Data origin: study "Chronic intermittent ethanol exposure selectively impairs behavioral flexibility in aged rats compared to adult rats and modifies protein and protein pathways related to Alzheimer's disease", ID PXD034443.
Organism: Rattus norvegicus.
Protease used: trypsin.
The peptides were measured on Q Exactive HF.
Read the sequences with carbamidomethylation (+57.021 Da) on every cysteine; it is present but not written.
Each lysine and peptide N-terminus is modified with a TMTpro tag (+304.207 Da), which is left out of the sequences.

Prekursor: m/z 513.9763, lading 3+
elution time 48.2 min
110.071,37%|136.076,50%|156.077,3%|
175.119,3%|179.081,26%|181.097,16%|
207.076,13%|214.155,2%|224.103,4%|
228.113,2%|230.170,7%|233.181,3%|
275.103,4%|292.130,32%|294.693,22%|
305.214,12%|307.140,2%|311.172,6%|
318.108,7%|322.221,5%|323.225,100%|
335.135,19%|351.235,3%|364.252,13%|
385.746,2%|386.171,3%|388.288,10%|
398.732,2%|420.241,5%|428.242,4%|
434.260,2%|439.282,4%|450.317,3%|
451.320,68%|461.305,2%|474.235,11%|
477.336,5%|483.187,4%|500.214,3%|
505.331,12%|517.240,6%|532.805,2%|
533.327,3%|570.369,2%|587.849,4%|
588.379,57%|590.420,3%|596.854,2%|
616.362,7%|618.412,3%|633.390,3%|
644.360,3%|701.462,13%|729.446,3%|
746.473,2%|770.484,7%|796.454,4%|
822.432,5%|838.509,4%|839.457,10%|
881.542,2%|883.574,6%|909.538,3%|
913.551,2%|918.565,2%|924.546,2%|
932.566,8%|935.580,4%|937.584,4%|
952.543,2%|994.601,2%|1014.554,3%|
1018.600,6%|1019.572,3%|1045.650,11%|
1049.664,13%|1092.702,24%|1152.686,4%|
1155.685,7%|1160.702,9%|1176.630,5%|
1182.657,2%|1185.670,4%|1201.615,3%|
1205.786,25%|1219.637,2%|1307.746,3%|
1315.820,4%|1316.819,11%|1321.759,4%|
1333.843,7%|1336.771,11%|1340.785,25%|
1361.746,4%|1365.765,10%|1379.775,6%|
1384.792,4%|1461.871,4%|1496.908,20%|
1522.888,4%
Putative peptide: EPPNPIHK
ID confidence: high
Modified residues: only the fixed ones
Molecular formula: C58[13C]14H116N14[15N]4O18
Theoretical neutral mass: 1538.9066 Da
Precursor error: +0.3 ppm
Share of listed intensity explained: 25%
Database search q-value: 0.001
Protein match: Forkhead box R2 (Foxr2, A0ABK0M4U4)
Residues: 94-101
Order not fixed by the main ion series: P2-P5
Peak annotations: imm H 110.071, y2²⁺ 294.693, whole tag 305.214, y3²⁺ 351.235, b1 434.260, y1 451.320, y2-H2O 570.369, y2 588.379, y3 701.462, b5-NH3 822.432, b5 839.457, a6 924.546, b6 952.543